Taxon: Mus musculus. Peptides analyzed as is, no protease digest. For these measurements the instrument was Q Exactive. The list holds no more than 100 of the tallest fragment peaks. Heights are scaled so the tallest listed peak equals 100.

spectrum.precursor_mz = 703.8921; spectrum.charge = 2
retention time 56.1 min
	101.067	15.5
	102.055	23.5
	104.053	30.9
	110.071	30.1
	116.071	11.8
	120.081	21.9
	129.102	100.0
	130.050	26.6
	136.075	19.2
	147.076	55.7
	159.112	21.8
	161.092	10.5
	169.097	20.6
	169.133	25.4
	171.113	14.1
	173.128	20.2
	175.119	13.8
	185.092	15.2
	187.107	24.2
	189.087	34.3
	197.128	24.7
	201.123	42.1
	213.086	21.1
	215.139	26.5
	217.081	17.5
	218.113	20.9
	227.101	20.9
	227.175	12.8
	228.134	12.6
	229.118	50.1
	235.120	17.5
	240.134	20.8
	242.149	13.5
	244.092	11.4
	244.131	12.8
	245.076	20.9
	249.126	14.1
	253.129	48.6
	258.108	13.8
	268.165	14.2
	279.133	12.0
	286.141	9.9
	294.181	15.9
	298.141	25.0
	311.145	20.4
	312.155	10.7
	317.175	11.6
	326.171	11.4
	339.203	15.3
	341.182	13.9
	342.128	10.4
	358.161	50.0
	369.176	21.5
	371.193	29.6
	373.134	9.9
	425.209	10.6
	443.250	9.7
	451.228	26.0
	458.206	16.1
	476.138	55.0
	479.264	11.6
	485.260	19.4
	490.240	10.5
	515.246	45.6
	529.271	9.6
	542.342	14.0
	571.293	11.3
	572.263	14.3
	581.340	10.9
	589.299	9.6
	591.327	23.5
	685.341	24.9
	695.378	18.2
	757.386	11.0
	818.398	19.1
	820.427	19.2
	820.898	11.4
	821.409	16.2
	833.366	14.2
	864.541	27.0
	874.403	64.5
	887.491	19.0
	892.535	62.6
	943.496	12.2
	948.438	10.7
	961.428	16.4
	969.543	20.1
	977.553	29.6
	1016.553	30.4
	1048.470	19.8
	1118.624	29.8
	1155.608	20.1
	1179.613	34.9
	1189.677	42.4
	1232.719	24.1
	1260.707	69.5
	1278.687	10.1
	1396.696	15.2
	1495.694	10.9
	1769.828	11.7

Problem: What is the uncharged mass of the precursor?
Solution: Mass (neutral) 1405.770 Da, computed as (m/z − 1.00728) × 2.

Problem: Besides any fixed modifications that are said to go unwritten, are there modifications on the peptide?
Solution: No, there is none to report.

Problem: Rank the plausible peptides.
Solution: KVASRPGPVPEAAQ
Confidence: firm, 99%

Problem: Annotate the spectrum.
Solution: 102.055 imm. E; 130.050 y1-NH3; 147.076 y1; 218.113 y2; 515.246 y5; 542.342 b5; 695.378 precursor-NH3^2+; 864.541 a9; 892.535 b9; 1118.624 b11; 1179.613 y12; 1189.677 b12; 1232.719 a13; 1260.707 b13; 1278.687 y13

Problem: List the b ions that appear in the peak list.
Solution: b5, b9, b11, b12 and b13.

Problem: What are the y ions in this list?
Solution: y1, y2, y5, y12 and y13.

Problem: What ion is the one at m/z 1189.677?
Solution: m/z 1189.677 is labelled b12, which refers to the first 12 residues (KVASRPGPVPEA), charge 1+.